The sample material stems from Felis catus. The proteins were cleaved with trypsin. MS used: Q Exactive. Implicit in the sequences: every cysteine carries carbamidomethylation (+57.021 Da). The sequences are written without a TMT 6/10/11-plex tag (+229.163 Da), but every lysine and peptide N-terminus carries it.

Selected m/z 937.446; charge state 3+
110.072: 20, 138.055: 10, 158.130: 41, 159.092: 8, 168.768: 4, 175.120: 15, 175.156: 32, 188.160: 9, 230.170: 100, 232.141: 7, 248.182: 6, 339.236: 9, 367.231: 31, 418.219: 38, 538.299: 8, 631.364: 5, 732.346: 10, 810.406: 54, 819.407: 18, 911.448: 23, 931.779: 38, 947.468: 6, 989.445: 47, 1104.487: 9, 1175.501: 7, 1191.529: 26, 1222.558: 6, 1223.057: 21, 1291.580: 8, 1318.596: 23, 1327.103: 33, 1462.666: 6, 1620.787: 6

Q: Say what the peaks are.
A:
175.120 y1+
232.141 y2+
418.219 y3+
732.346 y6+
989.445 y8+
1104.487 y9+
1175.501 y10+
810.406 y12++
1222.558 y21++
367.231 b1+
538.299 b3+
819.407 b6+
947.468 b8+
1191.529 b10+
911.448 b14++
339.236 a1+
931.779 p-NH3+++
631.364 internal-DSKA
110.072 Imm-H
159.092 Imm-W
230.170 tag ion

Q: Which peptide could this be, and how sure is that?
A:
1. HGNSGHGAEDSKADQEANEWGR - 99%

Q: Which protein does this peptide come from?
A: Serum amyloid A protein (SAA, Q1T772), residues 91 to 112.

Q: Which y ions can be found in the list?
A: y1, y2, y3, y6, y8, y9, y10, y12 and y21.

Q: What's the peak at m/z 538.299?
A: The m/z 538.299 peak is b3+, meaning the first 3 residues (HGN), charge 1+.

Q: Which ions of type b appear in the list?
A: b1, b3, b6, b8, b10 and b14.